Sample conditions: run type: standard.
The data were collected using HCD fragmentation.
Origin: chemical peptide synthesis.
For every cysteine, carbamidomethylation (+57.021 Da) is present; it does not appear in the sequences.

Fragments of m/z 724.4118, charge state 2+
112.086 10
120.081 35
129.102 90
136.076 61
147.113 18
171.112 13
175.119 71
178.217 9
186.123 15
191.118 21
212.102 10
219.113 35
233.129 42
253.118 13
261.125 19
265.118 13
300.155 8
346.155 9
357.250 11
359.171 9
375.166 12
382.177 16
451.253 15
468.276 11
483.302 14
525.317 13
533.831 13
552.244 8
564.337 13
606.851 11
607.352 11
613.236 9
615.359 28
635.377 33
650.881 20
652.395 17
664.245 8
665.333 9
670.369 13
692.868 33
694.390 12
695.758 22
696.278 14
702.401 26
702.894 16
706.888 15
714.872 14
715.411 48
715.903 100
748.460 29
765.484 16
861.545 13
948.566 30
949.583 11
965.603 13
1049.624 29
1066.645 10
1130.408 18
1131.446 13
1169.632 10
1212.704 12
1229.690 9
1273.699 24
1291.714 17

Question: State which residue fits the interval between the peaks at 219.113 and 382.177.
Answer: The spacing comes out at 163.064. That corresponds to tyrosine (Y), residue mass 163.063.

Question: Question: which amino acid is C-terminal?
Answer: R, that is, arginine.

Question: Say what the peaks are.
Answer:
y1 175.119
y3 468.276
y5 652.395
y6 765.484
y8 965.603
y8²⁺ 483.302
y9 1066.645
y9²⁺ 533.831
y10 1229.690
y10²⁺ 615.359
y11²⁺ 650.881
b2 219.113
b3 382.177
b11 1273.699
y3-NH3 451.253
y4-NH3 564.337
y5-NH3 635.377
y6-NH3 748.460
y7-NH3 861.545
y8-NH3 948.566
y9-NH3 1049.624
y9-NH3²⁺ 525.317
y10-NH3 1212.704
y10-NH3²⁺ 606.851
b5-H2O 552.244
b6-H2O 665.333
a2 191.118
parent-H2O²⁺ 715.411
parent-NH3²⁺ 715.903
YT internal 265.118
immonium R-NH3 112.086
immonium F 120.081
immonium Y 136.076
y10-NH3²⁺+i 607.352

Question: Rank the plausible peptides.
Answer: {"FAYTSLLAIHRR": "very strong, 99%"}

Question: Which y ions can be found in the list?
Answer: y1, y3, y5, y6, y8, y9, y10 and y11.

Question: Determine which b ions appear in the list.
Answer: b2, b3 and b11.

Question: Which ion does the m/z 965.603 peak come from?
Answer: m/z 965.603, ion y8, the last 8 residues (SLLAIHRR), charge 1+.

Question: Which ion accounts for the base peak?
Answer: Peak m/z 715.903 -> parent-NH3²⁺: the whole peptide after loss of ammonia.